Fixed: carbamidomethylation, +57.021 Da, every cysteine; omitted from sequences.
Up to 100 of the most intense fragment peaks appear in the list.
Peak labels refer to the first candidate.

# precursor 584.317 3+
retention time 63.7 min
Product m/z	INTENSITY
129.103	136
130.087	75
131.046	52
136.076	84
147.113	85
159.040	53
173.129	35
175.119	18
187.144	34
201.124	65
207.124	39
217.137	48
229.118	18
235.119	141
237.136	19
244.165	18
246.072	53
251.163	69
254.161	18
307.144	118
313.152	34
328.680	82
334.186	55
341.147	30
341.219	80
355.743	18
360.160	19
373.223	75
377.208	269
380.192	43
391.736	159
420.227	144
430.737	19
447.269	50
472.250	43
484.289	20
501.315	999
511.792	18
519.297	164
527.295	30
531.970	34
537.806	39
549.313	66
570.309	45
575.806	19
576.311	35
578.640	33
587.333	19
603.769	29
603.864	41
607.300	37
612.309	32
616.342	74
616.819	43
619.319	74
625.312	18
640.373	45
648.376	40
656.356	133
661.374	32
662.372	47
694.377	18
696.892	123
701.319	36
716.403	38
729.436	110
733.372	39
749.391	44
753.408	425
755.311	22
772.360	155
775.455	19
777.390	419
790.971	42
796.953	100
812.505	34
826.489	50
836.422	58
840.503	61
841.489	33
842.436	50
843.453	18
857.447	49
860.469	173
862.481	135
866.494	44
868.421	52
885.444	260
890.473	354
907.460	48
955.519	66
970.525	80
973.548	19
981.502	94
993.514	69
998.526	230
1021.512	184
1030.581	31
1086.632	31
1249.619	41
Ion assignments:
753.41 y6
377.21 y6++
885.44 b8
998.53 b9
519.30 y4
772.36 b7
420.23 y3
129.10 y1-H2O
656.36 y5
696.89 y12++
307.14 y2
796.95 y14++
981.50 b9-NH3
147.11 y1
328.68 y5++
130.09 y1-NH3
334.19 int(PHV)
159.04 b1
246.07 b2
131.05 a1
868.42 b8-NH3
447.27 int(LPHV)
857.45 a8
866.49 y7
616.82 b11++
603.86 y10++
607.30 int(PHVLC)
701.32 b6
578.64 precursor-NH3+++
661.37 y11++
341.15 b3-H2O
Putative IDs:
- (carb)-DSLADRALLPHVLCK (99%)
Share of listed intensity explained: 39%
Source protein: Heterogeneous nuclear ribonucleoprotein U-like protein 2 (HNRNPUL2, Q1KMD3)
Position in protein: 392-406
Observed mass: 1749.929 Da

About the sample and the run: Organism(s): Homo sapiens. Sample details: strain: U2OS; treatment: hydroxyurea; time: 24 h; extract: His10-SUMO-2 conjugate purification (denaturing). Digestion was done with trypsin. The peptide ions were fragmented by HCD.